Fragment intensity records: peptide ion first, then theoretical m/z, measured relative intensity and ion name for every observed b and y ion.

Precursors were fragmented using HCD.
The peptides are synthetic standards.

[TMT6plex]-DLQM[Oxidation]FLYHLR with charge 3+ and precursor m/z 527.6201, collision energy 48
175.119 629 y1
213.135 140 y3++
288.203 260 y2
294.666 30 y4++
345.197 979 b1
425.262 320 y3
458.281 939 b2
586.340 999 b3
588.325 529 y4
701.409 190 y5
733.375 130 b4
848.478 90 y6
880.444 20 b5

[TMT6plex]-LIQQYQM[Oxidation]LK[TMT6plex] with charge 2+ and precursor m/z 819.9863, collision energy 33
343.254 999 b1
376.276 535 y1
456.338 624 b2
489.360 232 y2
584.397 339 b3
636.395 71 y3
712.456 268 b4
764.454 71 y4
875.519 125 b5
927.517 54 y5
1003.577 125 b6
1055.576 36 y6
1150.613 36 b7
1183.634 54 y7
1263.697 18 b8
1296.718 36 y8

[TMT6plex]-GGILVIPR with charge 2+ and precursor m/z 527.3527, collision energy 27
175.119 762 y1
272.172 999 y2
287.192 210 b1
344.213 105 b2
385.256 79 y3
457.297 289 b3
484.324 105 y4
570.381 342 b4
597.408 158 y5
669.450 683 b5
710.492 26 y6
782.534 868 b6
879.586 26 b7

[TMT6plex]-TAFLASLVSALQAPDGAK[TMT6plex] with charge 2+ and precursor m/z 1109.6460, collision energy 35
331.218 150 b1
376.276 310 y1
402.255 270 b2
447.313 70 y2
504.334 879 y3
549.323 460 b3
550.319 60 y9++
619.361 30 y4
662.407 440 b4
716.414 999 y5
733.445 460 b5
787.451 440 y6
820.477 470 b6
933.561 330 b7
1028.594 220 y8
1032.629 509 b8
1099.631 140 y9
1119.661 220 b9
1186.663 360 y10
1190.698 110 b10
1285.731 220 y11
1303.782 200 b11
1398.815 90 y12
1431.841 190 b12
1485.847 150 y13
1502.878 160 b13
1556.885 110 y14
1669.969 50 y15
1714.958 50 b15
1817.037 20 y16
1888.074 10 y17

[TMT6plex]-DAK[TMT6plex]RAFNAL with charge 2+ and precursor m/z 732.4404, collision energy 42
132.102 40 y1
203.139 60 y2
345.197 629 b1
346.198 60 y6++
416.234 160 b2
465.300 280 b4++
500.819 80 b5++
524.827 20 y7++
560.345 999 y8++
574.353 160 b6++
631.375 450 b7++
666.893 160 b8++
691.389 120 y6
1048.646 30 y7
1119.684 420 y8

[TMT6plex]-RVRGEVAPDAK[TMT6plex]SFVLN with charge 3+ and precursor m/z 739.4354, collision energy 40
133.061 340 y1
246.145 100 y2
321.224 90 b3++
349.735 80 b4++
386.271 160 b1
414.256 470 b5++
463.790 180 b6++
499.309 210 b7++
547.835 100 b8++
605.349 999 b9++
640.867 40 b10++
827.505 90 b5
936.572 70 y6
986.081 50 b14++
1007.609 50 y7